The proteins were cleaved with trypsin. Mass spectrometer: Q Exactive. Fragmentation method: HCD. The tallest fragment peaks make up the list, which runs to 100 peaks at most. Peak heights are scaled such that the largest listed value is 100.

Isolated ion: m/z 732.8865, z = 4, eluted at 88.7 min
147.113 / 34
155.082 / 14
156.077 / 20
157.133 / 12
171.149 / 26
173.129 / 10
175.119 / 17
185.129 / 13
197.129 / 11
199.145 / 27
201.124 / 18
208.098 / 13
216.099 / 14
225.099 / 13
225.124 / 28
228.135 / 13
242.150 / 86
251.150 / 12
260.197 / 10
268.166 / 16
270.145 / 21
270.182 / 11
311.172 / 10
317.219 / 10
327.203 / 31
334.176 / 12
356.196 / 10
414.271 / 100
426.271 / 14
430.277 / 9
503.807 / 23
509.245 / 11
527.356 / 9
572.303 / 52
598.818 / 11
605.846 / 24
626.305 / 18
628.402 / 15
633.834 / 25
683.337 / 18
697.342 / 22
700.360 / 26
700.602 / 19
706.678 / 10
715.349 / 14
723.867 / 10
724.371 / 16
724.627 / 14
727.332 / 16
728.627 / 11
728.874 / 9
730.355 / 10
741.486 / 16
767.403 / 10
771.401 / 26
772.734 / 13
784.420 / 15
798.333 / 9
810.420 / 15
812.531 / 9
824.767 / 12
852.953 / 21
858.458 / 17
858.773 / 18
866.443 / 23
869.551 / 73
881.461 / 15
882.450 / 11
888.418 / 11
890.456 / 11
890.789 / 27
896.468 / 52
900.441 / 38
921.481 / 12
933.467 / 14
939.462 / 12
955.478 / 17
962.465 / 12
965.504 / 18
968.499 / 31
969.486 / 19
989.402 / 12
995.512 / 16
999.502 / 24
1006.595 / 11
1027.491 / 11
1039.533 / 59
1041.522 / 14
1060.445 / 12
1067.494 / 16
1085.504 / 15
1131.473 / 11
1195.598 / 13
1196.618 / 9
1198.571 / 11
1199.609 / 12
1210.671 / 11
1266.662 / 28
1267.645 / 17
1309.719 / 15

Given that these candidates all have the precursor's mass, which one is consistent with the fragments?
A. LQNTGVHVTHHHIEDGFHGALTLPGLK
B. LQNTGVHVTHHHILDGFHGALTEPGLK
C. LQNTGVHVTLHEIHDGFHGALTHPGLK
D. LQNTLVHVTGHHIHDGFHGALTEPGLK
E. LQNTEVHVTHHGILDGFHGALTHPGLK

Answer A: LQNTGVHVTHHHIEDGFHGALTLPGLK.

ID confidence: confident
Peak assignments:
  147.113 y1
  225.124 b2-NH3
  242.150 b2
  260.197 y2
  268.166 int. LPG
  317.219 y3
  356.196 b3
  414.271 y4
  426.271 y9-H2O++
  503.807 y10++
  527.356 y5
  605.846 y12++
  628.402 y6
  728.627 parent-NH3++++
  728.874 b13-H2O++
  741.486 y7
  772.734 y21+++
  784.420 y15++
  812.531 y8
  824.767 y23+++
  852.953 y16++
  858.458 y24+++
  869.551 y9
  888.418 b16++
  890.456 b25+++
  890.789 b25+++ isotope
  896.468 y25+++
  921.481 y17++
  933.467 b9-NH3
  1006.595 y10
  1085.504 b20-H2O++
  1199.609 y22-NH3++
  1210.671 y12
Likely also present: SSLATMAHAQSLVEAQPNVDK/3 at m/z 733.03, with y5 572.303, y6 700.360, y7 771.401, y8 900.441